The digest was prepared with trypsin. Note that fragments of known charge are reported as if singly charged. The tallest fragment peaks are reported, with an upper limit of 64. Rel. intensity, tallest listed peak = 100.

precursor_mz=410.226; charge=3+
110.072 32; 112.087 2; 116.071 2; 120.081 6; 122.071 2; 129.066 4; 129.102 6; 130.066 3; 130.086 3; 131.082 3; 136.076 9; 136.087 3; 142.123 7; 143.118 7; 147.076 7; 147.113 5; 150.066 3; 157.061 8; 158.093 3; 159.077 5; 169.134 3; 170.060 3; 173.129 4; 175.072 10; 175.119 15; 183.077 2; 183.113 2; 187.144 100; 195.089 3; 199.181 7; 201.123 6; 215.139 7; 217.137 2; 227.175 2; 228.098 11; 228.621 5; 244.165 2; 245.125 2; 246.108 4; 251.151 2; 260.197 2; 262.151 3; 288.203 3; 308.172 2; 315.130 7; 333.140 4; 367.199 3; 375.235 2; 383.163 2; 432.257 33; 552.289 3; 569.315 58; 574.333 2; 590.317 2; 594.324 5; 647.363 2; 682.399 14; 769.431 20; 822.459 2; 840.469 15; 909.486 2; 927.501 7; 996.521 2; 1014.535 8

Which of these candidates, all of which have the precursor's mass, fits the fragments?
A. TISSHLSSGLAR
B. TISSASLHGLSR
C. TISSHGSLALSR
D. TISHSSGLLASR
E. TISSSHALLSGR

TISSASLHGLSR, candidate B. b and y ion matches: 6 for A, 11 for B, 7 for C, 5 for D and 6 for E.

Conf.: 0.99
Peak labels: 110.072: imm(H); 112.087: imm(R-17); 131.082: int. SA-28; 147.076: int. SS-28; 157.061: int. SS-18; 158.093: y1-17; 159.077: int. SA; 173.129: int. IS-28; 175.072: int. SS; 175.119: y1; 183.113: int. IS-18; 187.144: a2; 195.089: int. HG; 201.123: int. IS; 215.139: b2; 228.098: int. SSA-18; 245.125: y2-17; 246.108: int. SSA; 251.151: int. LH; 262.151: y2; 308.172: int. LHG; 333.140: int. SSAS; 375.235: y3; 432.257: y4; 552.289: y5-17; 569.315: y5; 682.399: y6; 769.431: y7; 822.459: y8-18; 840.469: y8; 909.486: y9-18; 927.501: y9; 996.521: y10-18; 1014.535: y10